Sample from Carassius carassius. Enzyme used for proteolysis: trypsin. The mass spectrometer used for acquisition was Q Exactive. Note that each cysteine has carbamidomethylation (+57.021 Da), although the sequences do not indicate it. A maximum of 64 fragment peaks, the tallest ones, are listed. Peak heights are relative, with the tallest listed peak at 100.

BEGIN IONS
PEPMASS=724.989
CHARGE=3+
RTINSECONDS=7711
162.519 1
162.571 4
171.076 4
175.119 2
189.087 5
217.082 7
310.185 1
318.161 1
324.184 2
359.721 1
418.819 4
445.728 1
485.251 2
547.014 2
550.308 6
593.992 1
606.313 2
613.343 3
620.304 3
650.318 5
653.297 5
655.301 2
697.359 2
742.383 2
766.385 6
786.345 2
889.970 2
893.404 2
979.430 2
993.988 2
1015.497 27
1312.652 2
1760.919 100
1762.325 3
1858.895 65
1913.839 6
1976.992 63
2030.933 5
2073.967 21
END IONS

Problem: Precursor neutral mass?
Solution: By the relation M = (m/z − 1.00728) × 3, M is 2171.945 Da.

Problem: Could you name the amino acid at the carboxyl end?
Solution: Residue: arginine (R).

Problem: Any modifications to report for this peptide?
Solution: Yes, it is modified: phosphorylation on S7 and phosphorylation on S11.

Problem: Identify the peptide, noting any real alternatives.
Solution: TDPNRLS[Phospho]PVGS[Phospho]FEKYFR (99%)

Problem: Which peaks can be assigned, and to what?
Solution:
- y1, 175.119
- a2, 189.087
- b2, 217.082
- y3, 485.251
- y10-98^2, 606.313
- y4, 613.343
- y10^2, 655.301
- b6, 697.359
- y5, 742.383
- b7-98, 766.385
- y12-18^2, 786.345
- y8-98, 1015.497
- y15-98, 1858.895

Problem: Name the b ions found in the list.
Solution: b2 and b6.

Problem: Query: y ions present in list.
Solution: y1, y3, y4, y5 and y10.